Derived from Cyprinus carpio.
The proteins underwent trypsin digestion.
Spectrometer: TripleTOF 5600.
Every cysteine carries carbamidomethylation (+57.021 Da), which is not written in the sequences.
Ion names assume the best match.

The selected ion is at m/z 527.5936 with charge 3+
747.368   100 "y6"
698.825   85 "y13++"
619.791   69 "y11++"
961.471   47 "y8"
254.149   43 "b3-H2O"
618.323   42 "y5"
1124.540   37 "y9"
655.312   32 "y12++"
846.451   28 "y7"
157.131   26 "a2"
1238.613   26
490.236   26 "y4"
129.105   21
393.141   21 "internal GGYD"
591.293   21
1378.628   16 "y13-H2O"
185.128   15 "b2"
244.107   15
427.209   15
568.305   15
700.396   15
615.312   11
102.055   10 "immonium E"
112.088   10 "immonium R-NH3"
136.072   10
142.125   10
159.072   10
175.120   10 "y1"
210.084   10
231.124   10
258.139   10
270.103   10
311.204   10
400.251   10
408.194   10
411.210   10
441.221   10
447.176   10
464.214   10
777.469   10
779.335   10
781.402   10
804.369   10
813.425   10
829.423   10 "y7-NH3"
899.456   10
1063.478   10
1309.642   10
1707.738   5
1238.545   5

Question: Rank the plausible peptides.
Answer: ALSAGGYDVEKNNSR (firm)

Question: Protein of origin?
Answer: Histone H1 (A0A8C1SMD9), residues 69 to 83; it is shared, with other genes numbering 12.

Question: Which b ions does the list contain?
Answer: b2.

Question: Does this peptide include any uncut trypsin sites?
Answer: Yes, 1: after K11.